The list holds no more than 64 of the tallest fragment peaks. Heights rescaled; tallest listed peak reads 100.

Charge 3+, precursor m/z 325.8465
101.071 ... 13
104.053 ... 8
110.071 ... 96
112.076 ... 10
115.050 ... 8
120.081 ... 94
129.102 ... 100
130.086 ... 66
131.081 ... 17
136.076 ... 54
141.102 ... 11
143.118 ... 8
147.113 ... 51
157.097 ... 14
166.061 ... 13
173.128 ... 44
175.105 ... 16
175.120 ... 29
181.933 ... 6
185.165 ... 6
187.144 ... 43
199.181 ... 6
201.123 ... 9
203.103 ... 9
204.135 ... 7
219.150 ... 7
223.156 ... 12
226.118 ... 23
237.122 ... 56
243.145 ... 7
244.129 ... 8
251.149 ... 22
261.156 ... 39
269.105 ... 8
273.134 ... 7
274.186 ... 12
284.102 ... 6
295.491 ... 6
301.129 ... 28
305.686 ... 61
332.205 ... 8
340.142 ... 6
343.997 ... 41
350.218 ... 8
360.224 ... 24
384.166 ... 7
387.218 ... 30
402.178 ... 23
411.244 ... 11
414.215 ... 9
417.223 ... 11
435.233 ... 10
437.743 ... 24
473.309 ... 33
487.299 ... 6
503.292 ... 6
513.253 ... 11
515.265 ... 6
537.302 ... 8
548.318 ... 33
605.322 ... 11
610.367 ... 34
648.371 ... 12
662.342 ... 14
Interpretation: TTYHLVNK [secure, 99%]
Monoisotopic mass: 974.5185 Da
Error: -0.9 ppm
Observed mass: 974.518 Da
Order not shown by the fragments: none
Interpreted peaks:
m/z 110.07: immonium H
m/z 129.10: y1-H2O
m/z 130.09: y1-NH3
m/z 131.08: y2 2+
m/z 136.08: immonium Y
m/z 147.11: y1
m/z 175.11: a2
m/z 203.10: b2
m/z 243.15: y2-H2O
m/z 244.13: y2-NH3
m/z 261.16: y2
m/z 305.69: y5 2+
m/z 350.22: internal-HLV
m/z 360.22: y3
m/z 384.17: internal-TYH-H2O
m/z 387.22: y6 2+
m/z 402.18: internal-TYH
m/z 414.22: internal-YHL
m/z 437.74: y7 2+
m/z 473.31: y4
m/z 610.37: y5

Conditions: The biological material was derived from Arabidopsis thaliana. Sample conditions: material: seedling; treatment: dexamethasone (DEX); dose: 10 uM; time: 6 h; medium: Murashige and Skoog medium; extract: ubiquitin remnant (K-ε-GG) peptide immunoprecipitation. Digestion was done with trypsin. Peptides were fragmented with HCD and the spectra were recorded on Q Exactive Plus.